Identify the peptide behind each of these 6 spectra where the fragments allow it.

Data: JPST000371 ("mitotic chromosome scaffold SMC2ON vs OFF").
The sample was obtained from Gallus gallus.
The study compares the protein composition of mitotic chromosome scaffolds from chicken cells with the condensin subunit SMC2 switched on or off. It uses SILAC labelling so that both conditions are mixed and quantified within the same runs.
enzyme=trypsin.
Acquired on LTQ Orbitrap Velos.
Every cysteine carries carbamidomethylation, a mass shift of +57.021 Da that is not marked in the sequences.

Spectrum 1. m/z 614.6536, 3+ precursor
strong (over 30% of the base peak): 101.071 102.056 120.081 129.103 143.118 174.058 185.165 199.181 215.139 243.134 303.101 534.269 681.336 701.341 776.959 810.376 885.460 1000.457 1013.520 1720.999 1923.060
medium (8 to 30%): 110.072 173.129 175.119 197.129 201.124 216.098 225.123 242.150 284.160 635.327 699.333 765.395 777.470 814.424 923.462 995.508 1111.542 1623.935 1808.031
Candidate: TPGEQSVPALNLQNAFR
Reliability: possible, 60%
Runners-up: something else (possible, 40%)
Precursor neutral mass: 1840.939 Da
What each peak is:
175.119	y1
635.327	y5
699.333	b7
101.071	Q immonium
102.056	E immonium
120.081	F immonium

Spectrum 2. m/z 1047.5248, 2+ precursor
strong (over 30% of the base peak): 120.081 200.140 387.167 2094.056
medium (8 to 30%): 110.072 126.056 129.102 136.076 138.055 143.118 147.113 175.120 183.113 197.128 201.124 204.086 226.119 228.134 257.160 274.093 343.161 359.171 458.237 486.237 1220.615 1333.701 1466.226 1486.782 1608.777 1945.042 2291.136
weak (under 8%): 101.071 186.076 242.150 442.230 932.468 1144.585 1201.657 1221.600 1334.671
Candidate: [Gln->pyro-Glu]-QFGAVFQLDDGMLAFARPK
Reliability: probable, 90%
Protein match: Protein RRP5 homolog (PDCD11, A0A8V0ZNQ3); Precursor neutral mass: 2093.035 Da
What each peak is:
147.113	y1
1220.615	y11
1333.701	y12
387.167	b4
486.237	b5
129.102	y1-H2O
359.171	a4
2094.056	precursor
101.071	Q immonium
120.081	F immonium

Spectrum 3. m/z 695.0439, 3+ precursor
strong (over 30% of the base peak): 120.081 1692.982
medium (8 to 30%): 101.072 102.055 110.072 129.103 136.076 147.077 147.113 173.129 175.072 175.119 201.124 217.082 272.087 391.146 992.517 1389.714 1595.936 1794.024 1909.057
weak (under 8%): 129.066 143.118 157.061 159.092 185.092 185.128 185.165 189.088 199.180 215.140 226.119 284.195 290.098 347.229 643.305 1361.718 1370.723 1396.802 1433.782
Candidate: SSDTPSIFDIARPLHVSLK
Reliability: probable, 90%
Precursor neutral mass: 2082.110 Da
What each peak is:
147.113	y1
347.229	y3
1595.936	y14
1692.982	y15
1794.024	y16
1909.057	y17
175.072	b2
290.098	b3
391.146	b4
129.103	y1-H2O
215.140	y4-NH3^2+
157.061	b2-H2O
272.087	b3-H2O
147.077	a2
173.129	int(SI-CO)
185.092	int(PS)
185.128	int(IA)
189.088	int(DT-CO)
201.124	int(SI)
217.082	int(DT)
110.072	H immonium
120.081	F immonium

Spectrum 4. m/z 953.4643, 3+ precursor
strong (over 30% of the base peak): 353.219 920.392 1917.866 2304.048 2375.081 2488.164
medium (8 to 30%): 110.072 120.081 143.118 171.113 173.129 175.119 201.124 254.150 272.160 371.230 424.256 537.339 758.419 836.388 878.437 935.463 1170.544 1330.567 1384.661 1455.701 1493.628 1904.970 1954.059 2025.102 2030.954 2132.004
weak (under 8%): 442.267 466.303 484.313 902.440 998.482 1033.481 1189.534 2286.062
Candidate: GITVLAGDTLPIDVYCHIPIMCEDR
Reliability: confident, 99%
Protein match: H/ACA ribonucleoprotein complex subunit 2 (NHP2, A0A8V0YDL2); Precursor neutral mass: 2857.371 Da
What each peak is:
175.119	y1
920.392	y7
1033.481	y8
1170.544	y9
1330.567	y10
1493.628	y11
1917.866	y15
2030.954	y16
2132.004	y17
2304.048	y19
2375.081	y20
2488.164	y21
171.113	b2
272.160	b3
371.230	b4
484.313	b5
254.150	b3-H2O
353.219	b4-H2O
466.303	b5-H2O
537.339	b6-H2O
143.118	a2
173.129	int(TV-CO)
201.124	int(TV)
110.072	H immonium

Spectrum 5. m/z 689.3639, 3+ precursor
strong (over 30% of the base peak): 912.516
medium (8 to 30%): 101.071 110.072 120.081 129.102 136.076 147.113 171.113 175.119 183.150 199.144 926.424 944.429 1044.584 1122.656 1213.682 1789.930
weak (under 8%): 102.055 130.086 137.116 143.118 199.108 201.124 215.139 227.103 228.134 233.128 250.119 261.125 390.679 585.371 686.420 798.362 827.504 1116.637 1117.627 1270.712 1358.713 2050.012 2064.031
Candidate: TPPSSSASTQPLPETPVLTR
Reliability: probable, 90%
Protein match: Zinc finger MYND-type containing 8 (ZMYND8, A0A8V1A2C7); Precursor neutral mass: 2065.070 Da
What each peak is:
175.119	y1
585.371	y5
686.420	y6
912.516	y8
1122.656	y10
199.108	b2
944.429	b10
798.362	b9-H2O
926.424	b10-H2O
171.113	a2
215.139	int(LT)
227.103	int(PE)
101.071	Q immonium
102.055	E immonium

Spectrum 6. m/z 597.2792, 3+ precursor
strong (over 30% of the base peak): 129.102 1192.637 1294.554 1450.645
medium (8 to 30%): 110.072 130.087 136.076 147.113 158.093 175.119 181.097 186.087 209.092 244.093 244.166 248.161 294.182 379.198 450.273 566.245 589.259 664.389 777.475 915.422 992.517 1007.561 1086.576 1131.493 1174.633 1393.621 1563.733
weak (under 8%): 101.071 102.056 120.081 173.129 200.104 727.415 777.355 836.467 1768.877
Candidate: EPLGVYSESHNDDVTK
Reliability: confident, 99%
Protein match: WD repeat-containing protein 89 (WDR89, A0A8V0Z3Z7); Precursor neutral mass: 1788.816 Da
What each peak is:
147.113	y1
248.161	y2
915.422	y8
1131.493	y10
566.245	y10^2+
1294.554	y11
1393.621	y12
1450.645	y13
1563.733	y14
129.102	y1-H2O
130.087	y1-NH3
209.092	b2-H2O
379.198	b4-H2O
102.056	a1
110.072	H immonium
136.076	Y immonium